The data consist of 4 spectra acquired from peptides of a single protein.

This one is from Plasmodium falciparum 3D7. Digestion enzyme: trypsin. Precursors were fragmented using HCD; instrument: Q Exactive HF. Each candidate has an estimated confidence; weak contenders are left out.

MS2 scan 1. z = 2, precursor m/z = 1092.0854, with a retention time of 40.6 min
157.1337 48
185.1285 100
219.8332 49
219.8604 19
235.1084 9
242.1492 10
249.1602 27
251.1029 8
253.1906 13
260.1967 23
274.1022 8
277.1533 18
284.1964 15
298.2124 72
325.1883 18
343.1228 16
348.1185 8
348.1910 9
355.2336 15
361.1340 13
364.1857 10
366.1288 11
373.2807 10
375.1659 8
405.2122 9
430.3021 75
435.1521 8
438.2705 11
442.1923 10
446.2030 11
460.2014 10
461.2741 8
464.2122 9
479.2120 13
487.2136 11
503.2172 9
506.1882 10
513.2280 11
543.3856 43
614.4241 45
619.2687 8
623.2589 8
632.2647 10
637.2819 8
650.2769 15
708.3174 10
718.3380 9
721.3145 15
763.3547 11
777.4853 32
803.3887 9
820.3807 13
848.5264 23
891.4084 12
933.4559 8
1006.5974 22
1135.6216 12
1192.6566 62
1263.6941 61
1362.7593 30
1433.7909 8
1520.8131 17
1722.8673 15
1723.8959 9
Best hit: AILYSDSAVAGESAAYAIGLLK
Probability correct: 99%
Fragment matches: a2 at 157.1337 | b2 at 185.1285 | internal AY at 235.1084 | internal AVA at 242.1492 | internal LY-CO at 249.1602 | internal YS at 251.1029 | y2 at 260.1967 | internal DSA at 274.1022 | internal LY at 277.1533 | internal IGL at 284.1964 | b3 at 298.2124 | internal YSD-H2O at 348.1185 | internal YAI at 348.1910 | internal AIGL at 355.2336 | internal SDSA at 361.1340 | internal LYS at 364.1857 | internal YSD at 366.1288 | y3 at 373.2807 | internal YAIG at 405.2122 | y4 at 430.3021 | b4 at 461.2741 | internal LYSD at 479.2120 | y5 at 543.3856 | y6 at 614.4241 | y7 at 777.4853 | b8-H2O at 803.3887 | y8 at 848.5264 | y10 at 1006.5974 | y12 at 1192.6566 | y13 at 1263.6941 | y14 at 1362.7593 | y15 at 1433.7909

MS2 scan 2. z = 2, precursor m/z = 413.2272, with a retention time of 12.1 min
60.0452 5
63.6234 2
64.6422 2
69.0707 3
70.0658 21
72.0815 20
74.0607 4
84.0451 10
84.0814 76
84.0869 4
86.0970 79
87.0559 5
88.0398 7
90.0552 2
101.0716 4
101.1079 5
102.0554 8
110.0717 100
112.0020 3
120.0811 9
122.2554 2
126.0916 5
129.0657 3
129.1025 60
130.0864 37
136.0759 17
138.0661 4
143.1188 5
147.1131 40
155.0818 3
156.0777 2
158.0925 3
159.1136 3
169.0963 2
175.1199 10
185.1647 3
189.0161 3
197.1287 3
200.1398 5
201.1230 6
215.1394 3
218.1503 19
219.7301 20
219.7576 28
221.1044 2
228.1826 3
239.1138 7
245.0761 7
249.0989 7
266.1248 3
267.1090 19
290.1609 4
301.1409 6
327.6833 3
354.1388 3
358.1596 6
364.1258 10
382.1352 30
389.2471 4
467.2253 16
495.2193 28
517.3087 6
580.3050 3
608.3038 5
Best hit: HEDIIAK
Probability correct: 95%
Fragment matches: imm. E-H2O at 84.0451 | imm. K-NH3 at 84.0814 | imm. L/I at 86.0970 | imm. D at 88.0398 | imm. K at 101.1079 | imm. E at 102.0554 | imm. H at 110.0717 | y1-H2O at 129.1025 | y1-NH3 at 130.0864 | y1 at 147.1131 | y2-H2O at 200.1398 | y2-NH3 at 201.1230 | y2 at 218.1503 | a2 at 239.1138 | internal ED at 245.0761 | b2-H2O at 249.0989 | b2 at 267.1090 | a3 at 354.1388 | internal EDI at 358.1596 | b3-H2O at 364.1258 | b3 at 382.1352 | a4 at 467.2253 | b4 at 495.2193 | a5 at 580.3050 | b5 at 608.3038

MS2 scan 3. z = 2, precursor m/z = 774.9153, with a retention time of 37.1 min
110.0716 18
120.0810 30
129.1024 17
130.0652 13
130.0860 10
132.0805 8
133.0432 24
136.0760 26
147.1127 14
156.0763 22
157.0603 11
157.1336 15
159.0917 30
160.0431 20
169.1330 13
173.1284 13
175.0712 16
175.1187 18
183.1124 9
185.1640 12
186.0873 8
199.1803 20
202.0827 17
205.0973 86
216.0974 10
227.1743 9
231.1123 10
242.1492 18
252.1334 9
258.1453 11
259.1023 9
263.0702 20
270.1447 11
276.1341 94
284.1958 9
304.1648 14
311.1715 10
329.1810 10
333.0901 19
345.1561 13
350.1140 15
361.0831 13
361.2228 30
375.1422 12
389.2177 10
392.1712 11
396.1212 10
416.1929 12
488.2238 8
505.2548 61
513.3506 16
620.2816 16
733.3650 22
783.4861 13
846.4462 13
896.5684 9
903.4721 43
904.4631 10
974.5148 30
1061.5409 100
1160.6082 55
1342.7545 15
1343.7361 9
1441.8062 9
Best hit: FGAIVSAGLLDIC(+57.02)GR
Probability correct: 99%
Fragment matches: imm. F at 120.0810 | imm. C(cam) at 133.0432 | y1 at 175.1187 | internal LL-CO at 199.1803 | b2 at 205.0973 | internal SAG at 216.0974 | internal LL at 227.1743 | internal GAI at 242.1492 | internal VSA at 258.1453 | b3 at 276.1341 | internal AIV at 284.1958 | internal SAGL at 329.1810 | a4 at 361.2228 | y3-NH3 at 375.1422 | b4 at 389.2177 | y3 at 392.1712 | y4-NH3 at 488.2238 | y4 at 505.2548 | y5 at 620.2816 | y6 at 733.3650 | y7 at 846.4462 | y8 at 903.4721 | y9 at 974.5148 | y10 at 1061.5409 | y11 at 1160.6082

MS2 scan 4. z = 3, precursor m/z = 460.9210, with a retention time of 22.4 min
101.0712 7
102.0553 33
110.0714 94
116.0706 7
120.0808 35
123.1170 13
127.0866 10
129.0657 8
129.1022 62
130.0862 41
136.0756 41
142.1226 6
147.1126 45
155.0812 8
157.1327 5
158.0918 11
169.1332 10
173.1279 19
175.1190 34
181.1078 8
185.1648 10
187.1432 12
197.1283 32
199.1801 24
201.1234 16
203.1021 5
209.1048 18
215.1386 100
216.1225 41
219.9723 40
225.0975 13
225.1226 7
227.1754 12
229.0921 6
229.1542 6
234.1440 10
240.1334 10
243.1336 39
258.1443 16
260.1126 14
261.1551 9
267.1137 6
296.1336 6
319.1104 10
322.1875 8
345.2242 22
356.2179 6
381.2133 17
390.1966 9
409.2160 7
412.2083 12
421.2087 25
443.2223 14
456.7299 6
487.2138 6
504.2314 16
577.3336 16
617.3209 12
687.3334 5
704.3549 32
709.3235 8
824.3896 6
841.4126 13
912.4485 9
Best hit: IEILAHSINNEK
Probability correct: 99%
Fragment matches: imm. E at 102.0553 | imm. H at 110.0714 | y1-H2O at 129.1022 | y1-NH3 at 130.0862 | y1 at 147.1126 | internal SI-CO at 173.1279 | internal IL-CO at 199.1801 | internal SI at 201.1234 | a2 at 215.1386 | internal HS at 225.0975 | b2-H2O at 225.1226 | internal IL at 227.1754 | internal NN at 229.0921 | b2 at 243.1336 | y2-H2O at 258.1443 | internal AHS at 296.1336 | internal LAH at 322.1875 | b3 at 356.2179 | y3 at 390.1966 | internal LAHS at 409.2160 | y7-H2O++ at 412.2083 | y7++ at 421.2087 | y8++ at 456.7299 | y4-NH3 at 487.2138 | y4 at 504.2314 | y5 at 617.3209 | y6-NH3 at 687.3334 | y6 at 704.3549 | y7-NH3 at 824.3896 | y7 at 841.4126 | y8 at 912.4485

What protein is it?
26S proteasome regulatory subunit RPN2, putative (PF3D7_1466300, Q8IKH3).

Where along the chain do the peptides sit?
IEILAHSINNEK (229-240), AILYSDSAVAGESAAYAIGLLK (651-672), HEDIIAK (875-881), FGAIVSAGLLDICGR (882-896).

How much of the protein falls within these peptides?
Residue count: 56 covered of 1172 total (5%).